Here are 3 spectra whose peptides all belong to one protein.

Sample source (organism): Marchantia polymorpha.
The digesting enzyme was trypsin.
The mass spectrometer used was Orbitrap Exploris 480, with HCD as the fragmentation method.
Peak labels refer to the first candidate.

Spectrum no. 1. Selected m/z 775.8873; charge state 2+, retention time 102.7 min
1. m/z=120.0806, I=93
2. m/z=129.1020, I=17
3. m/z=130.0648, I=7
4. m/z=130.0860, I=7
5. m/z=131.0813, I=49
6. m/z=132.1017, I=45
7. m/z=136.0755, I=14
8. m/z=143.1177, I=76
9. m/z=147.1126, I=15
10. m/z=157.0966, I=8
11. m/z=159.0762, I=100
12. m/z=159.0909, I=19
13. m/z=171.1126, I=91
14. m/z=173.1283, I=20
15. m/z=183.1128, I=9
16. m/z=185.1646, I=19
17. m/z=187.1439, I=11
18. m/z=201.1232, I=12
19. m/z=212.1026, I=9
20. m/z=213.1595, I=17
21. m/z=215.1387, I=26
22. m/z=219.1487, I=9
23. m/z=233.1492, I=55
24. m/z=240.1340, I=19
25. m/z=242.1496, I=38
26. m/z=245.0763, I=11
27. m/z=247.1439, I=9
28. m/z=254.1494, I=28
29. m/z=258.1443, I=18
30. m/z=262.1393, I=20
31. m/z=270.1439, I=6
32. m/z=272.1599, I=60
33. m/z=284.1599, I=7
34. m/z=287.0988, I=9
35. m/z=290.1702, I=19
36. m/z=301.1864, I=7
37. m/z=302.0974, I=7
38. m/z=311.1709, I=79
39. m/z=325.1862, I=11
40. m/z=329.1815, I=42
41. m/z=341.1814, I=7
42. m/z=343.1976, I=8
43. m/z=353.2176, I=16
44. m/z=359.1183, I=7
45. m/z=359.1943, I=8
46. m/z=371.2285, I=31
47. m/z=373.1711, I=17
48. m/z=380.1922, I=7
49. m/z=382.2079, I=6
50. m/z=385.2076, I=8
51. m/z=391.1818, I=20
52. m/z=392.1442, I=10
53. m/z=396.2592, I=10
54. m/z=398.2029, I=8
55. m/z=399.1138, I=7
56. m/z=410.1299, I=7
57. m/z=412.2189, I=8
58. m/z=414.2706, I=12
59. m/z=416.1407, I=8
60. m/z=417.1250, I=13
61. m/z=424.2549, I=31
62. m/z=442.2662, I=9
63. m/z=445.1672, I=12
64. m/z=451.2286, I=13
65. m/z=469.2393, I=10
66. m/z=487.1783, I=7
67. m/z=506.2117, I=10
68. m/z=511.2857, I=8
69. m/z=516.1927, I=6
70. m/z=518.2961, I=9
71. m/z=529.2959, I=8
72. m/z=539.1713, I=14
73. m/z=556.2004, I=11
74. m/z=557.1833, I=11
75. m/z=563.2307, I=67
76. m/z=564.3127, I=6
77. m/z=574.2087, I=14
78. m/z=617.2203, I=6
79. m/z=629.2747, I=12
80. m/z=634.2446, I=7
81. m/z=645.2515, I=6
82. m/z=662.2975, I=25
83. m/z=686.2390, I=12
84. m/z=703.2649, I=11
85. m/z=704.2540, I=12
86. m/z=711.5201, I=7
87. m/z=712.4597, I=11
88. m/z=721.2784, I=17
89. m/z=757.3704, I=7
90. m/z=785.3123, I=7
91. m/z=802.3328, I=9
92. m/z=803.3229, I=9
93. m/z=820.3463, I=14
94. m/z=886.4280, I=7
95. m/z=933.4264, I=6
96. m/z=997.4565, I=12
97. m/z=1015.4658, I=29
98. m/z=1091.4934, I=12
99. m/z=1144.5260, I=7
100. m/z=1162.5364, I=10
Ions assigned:
ion	m/z
y1 +L	132.1017
y2 +T	233.1492
y3 +G	290.1702
b2 +AV	171.1126
b3 +A	242.1496
b4 +S	329.1815
b5 +I	442.2662
b6 +S	529.2959
b10	886.4280
b11 +E	1015.4658
b12 +F	1162.5364
y2-H2O	215.1387
y3-H2O	272.1599
y4-H2O	371.2285
y5-H2O	518.2961
y9-H2O	933.4264
y11-H2O	1091.4934
b4-H2O	311.1709
b5-H2O	424.2549
b6-H2O	511.2857
b11-H2O	997.4565
b12-H2O	1144.5260
a2	143.1177
a4	301.1864
a5	414.2706
internal VG-CO	129.1020
internal AS-CO	131.0813
internal VG	157.0966
internal AS	159.0762
internal SI-CO	173.1283
internal SI-H2O	183.1128
internal SI	201.1232
internal FV-CO	219.1487
internal VAS-H2O	240.1340
internal DE	245.0763
internal FV	247.1439
internal VAS	258.1443
internal GND	287.0988
internal NDE	359.1183
internal ASIS	359.1943
internal DEF	392.1442
internal GNDE	416.1407
imm F	120.0806
Putative peptide: AVASISAGNDEFVGTL
Chance of being right: 0.99

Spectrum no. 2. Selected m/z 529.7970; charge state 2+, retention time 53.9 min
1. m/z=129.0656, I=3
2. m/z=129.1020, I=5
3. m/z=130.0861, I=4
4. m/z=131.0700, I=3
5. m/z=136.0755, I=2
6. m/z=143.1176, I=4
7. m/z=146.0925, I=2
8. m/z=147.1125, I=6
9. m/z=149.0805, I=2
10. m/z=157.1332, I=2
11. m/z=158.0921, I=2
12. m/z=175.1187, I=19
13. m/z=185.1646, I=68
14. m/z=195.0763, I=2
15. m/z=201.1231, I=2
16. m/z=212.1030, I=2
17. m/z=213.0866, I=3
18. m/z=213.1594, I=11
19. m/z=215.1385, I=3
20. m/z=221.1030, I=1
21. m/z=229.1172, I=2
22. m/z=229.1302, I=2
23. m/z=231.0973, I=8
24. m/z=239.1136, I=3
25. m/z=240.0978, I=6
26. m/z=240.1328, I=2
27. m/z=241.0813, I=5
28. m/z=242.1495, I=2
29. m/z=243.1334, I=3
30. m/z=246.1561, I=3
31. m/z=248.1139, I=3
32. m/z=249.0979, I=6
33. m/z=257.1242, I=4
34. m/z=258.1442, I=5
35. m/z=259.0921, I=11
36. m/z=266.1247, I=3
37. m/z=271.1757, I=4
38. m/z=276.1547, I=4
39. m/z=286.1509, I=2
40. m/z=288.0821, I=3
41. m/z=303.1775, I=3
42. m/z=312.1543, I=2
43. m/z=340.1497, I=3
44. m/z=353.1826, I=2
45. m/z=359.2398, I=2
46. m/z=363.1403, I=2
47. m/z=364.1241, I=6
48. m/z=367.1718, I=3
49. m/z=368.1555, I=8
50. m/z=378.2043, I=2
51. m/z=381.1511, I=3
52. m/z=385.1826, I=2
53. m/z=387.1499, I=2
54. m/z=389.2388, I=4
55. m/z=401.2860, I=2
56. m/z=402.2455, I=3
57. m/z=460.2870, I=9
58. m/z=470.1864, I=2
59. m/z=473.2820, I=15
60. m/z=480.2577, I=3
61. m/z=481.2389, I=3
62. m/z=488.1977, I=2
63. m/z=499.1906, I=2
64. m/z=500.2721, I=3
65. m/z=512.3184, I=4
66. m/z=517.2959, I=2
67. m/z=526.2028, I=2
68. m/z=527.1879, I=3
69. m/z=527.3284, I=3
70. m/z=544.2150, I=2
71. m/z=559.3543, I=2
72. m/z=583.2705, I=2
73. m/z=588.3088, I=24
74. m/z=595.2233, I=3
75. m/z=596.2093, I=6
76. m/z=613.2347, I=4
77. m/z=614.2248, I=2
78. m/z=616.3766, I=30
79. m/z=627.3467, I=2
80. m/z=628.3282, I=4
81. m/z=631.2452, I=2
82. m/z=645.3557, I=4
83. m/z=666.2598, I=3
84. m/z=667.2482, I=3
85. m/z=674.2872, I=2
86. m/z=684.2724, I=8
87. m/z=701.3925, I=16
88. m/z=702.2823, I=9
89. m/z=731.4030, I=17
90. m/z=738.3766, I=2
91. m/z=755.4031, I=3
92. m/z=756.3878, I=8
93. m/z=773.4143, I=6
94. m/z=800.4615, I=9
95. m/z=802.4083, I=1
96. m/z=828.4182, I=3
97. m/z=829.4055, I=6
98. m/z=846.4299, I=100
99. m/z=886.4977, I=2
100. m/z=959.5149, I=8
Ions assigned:
ion	m/z
y1 +R	175.1187
y2 +A	246.1561
y3 +I	359.2398
y4 +T	460.2870
y5 +V	559.3543
y6 +G	616.3766
y7 +D	731.4030
y8 +N[Deamidated]	846.4299
y9 +I	959.5149
y9++	480.2577
b2 +VI	213.1594
y1-NH3	158.0921
y2-NH3	229.1302
y5-H2O++	271.1757
y8-H2O	828.4182
y8-NH3	829.4055
a2	185.1646
internal VT	201.1231
internal TI	215.1385
internal IN[Deamidated]	229.1172
internal GVT-H2O	240.1328
internal GVT	258.1442
internal N[Deamidated]DG	288.0821
internal N[Deamidated]DGV	387.1499
Putative peptide: VIN[Deamidated]DGVTIAR
Chance of being right: 0.99

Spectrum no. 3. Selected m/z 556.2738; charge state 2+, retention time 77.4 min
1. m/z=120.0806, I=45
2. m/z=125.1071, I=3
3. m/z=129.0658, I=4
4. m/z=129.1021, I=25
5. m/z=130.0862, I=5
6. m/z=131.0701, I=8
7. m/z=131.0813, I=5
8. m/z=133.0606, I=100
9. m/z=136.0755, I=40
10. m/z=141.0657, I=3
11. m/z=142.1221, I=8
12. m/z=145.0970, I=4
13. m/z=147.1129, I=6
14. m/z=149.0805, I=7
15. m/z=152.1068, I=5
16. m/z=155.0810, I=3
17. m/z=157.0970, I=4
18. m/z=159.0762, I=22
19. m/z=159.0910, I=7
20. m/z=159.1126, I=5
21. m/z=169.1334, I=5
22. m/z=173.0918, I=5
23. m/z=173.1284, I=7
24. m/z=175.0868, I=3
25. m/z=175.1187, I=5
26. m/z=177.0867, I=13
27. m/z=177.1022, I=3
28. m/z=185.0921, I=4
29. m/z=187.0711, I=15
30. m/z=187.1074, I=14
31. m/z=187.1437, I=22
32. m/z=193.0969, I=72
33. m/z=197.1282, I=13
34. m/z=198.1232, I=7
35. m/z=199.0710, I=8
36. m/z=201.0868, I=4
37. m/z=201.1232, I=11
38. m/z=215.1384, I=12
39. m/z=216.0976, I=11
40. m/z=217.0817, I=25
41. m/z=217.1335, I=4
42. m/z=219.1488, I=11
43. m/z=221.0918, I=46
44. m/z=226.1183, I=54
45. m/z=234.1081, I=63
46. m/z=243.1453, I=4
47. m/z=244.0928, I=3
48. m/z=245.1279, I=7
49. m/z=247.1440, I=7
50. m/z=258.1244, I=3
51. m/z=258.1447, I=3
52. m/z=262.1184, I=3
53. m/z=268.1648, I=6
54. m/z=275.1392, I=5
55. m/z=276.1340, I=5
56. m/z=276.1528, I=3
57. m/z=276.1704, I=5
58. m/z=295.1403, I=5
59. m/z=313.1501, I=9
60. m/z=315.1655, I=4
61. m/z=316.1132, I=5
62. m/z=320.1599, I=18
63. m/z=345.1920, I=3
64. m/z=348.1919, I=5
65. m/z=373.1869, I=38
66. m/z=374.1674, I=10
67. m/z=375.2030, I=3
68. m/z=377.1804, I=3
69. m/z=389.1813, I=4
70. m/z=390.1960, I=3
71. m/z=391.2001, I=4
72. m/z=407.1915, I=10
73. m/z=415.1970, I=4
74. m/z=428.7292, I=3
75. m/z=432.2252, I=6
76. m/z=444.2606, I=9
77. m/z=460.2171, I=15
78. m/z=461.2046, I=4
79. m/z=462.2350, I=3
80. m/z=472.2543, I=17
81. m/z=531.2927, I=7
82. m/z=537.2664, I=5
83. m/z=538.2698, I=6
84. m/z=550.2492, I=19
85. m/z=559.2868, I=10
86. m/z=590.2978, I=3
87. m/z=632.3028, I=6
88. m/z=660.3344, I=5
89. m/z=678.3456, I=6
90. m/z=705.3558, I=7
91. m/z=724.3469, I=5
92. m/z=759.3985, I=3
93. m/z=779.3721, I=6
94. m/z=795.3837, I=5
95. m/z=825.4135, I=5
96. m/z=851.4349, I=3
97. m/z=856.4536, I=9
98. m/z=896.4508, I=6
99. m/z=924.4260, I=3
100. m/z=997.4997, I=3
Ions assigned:
ion	m/z
y1 +N	133.0606
y2 +T	234.1081
y6	705.3558
b2 +GY	221.0918
b3 +V	320.1599
b4 +S	407.1915
b6 +PQ	632.3028
b7 +F	779.3721
y2-H2O	216.0976
y2-NH3	217.0817
y3-H2O	315.1655
y4-H2O	462.2350
y5-H2O	590.2978
b4-H2O	389.1813
a2	193.0969
internal SP-CO	157.0970
internal VS-CO	159.1126
internal VT-CO	173.1284
internal SP	185.0921
internal VS	187.1074
internal PQ-CO	198.1232
internal VT	201.1232
internal FV-CO	219.1488
internal PQ	226.1183
internal FV	247.1440
internal QF	276.1340
internal SPQ-H2O	295.1403
internal SPQ	313.1501
internal FVT	348.1919
internal PQF	373.1869
internal QFV	375.2030
internal SPQF	460.2171
internal PQFV	472.2543
imm F	120.0806
imm Y	136.0755
Putative peptide: GYVSPQFVTN
Chance of being right: 0.99

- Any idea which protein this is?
  RuBisCO large subunit-binding protein subunit alpha, chloroplastic (AXG93_509s1240, A0A176WBB0).

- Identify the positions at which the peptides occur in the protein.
  VINDGVTIAR (112-121), AVASISAGNDEFVGTL (209-224), GYVSPQFVTN (261-270).

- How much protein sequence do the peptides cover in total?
  Together they cover 36 out of 605 residues (6%).